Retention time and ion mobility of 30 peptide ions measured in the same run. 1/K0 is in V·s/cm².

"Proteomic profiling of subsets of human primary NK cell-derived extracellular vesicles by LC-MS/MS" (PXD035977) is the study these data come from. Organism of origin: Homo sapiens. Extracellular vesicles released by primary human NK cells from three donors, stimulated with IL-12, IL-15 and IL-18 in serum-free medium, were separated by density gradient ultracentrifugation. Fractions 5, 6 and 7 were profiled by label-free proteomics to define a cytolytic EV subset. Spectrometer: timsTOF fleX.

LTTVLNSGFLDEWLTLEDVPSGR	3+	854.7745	60.8	1.037
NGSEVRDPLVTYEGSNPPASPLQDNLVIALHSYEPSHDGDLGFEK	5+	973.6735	47.1	1.104
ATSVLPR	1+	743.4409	17.9	1.092
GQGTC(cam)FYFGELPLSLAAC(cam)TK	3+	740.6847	52.7	0.992
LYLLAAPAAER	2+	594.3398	29.3	0.914
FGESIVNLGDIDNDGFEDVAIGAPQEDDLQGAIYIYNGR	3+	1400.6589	58.2	1.203
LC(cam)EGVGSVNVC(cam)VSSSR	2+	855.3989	22.4	1.031
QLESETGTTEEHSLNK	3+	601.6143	9.9	0.878
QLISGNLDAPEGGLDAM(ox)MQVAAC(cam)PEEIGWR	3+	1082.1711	52.1	1.082
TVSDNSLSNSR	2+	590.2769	8.4	0.867
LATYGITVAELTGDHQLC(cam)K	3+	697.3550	34.0	0.964
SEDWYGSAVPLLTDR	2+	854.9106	42.0	1.084
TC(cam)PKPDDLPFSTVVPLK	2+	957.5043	36.3	1.153
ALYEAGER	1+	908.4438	9.8	1.275
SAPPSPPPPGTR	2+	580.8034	9.6	0.864
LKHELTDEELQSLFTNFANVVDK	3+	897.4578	52.6	1.015
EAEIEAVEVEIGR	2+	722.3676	31.3	1.046
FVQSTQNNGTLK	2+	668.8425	9.9	0.945
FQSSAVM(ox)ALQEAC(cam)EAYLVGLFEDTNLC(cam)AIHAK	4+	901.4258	60.4	1.070
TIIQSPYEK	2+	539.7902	16.1	0.858
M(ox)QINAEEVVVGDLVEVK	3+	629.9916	49.5	0.914
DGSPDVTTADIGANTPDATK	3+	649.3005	22.4	0.863
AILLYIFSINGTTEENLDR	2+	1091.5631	57.7	1.226
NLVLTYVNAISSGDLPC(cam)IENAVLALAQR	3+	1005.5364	65.2	1.113
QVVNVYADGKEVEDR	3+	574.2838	16.6	0.877
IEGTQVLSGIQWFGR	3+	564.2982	46.4	0.874
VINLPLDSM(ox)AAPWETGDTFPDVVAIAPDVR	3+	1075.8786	58.3	1.077
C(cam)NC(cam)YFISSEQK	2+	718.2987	16.7	0.974
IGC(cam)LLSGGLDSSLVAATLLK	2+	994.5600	55.9	1.213
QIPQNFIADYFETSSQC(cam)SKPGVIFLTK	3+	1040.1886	52.4	1.125